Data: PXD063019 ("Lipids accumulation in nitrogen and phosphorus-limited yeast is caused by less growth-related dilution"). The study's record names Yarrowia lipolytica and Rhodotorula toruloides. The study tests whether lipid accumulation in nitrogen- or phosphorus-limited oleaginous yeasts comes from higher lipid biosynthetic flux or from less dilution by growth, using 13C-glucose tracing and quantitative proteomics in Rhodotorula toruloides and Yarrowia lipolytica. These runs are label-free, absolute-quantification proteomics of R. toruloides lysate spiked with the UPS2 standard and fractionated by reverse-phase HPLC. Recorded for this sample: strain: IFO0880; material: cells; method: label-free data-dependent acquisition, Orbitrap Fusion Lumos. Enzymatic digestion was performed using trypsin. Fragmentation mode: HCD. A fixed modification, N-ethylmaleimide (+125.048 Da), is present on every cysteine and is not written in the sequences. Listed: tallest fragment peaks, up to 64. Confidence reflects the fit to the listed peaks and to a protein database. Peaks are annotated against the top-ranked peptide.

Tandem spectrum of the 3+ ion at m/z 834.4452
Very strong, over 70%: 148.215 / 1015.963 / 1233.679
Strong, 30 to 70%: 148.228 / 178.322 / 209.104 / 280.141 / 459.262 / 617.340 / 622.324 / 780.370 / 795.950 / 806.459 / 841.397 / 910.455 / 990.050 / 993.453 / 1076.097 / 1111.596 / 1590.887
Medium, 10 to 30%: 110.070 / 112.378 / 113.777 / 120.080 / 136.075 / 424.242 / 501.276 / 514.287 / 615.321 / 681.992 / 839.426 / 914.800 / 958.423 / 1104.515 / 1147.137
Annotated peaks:
mz,ion
110.070,immonium H
120.080,immonium F
209.104,b2
280.141,b3
501.276,y4
615.321,y5
617.340,y11^2
780.370,b9-H2O
795.950,y14^2
839.426,y7
910.455,y8
990.050,y18^2
1076.097,y20^2
1111.596,y21^2
1147.137,y22^2
1233.679,y11
1590.887,y14
Proposed sequence: AHAATASSTLPLFPLLASHNPQTR
Confidence: 0.90
Formula: C111H177N33O33
Calculated mass: 2500.3187 Da
Bonds covered: 10 of 23
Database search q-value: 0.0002
Protein match: BY PROTMAP: gi|472587693|gb|EMS25189.1| DNA polymerase phi subunit [Rhodosporidium toruloides NP11] gi|647398750|emb|CDR42965.1| RHTO0S07e05952g1_1 [Rhodosporidium toruloides] (FGENESH: predicted gene_7.177, A0A0K3CL55)